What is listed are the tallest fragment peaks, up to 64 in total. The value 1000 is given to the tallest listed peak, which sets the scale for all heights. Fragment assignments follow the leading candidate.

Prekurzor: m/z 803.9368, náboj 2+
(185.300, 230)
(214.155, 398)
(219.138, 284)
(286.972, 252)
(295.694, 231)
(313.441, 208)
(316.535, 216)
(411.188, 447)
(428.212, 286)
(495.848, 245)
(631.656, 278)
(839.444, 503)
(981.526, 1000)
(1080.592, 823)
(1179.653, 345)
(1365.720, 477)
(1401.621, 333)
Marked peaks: {"y8+": 839.444, "y10+ +AA": 981.526, "y11+ +V": 1080.592, "y12+ +V": 1179.653, "y14+ +AD": 1365.720, "b4+": 428.212, "b4-NH3+": 411.188, "a2+": 214.155}
Peptide candidates: {"QIADVVAASGAHVVNR": "90%"}
Chemical formula: C68H115N23O22
Monoisotopic mass: 1605.8587 Da
Precursor mass error: +0.2 ppm
Explained intensity: 65%
Backbone bonds with an ion: 5 of 15
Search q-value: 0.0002
Protein: 4-hydroxy-tetrahydrodipicolinate reductase (dapB, Q8KBD8)
Position in protein: 14-29
Species: Chlorobaculum tepidum
Measured neutral mass: 1605.859 Da
Stretches of unproven order: Q1-I2, A3-D4, S9-R16

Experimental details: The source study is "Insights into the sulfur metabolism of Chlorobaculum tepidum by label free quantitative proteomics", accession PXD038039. The sample comes from Chlorobaculum tepidum TLS. Proteins were proteolysed with trypsin. Spectra were acquired by HCD fragmentation.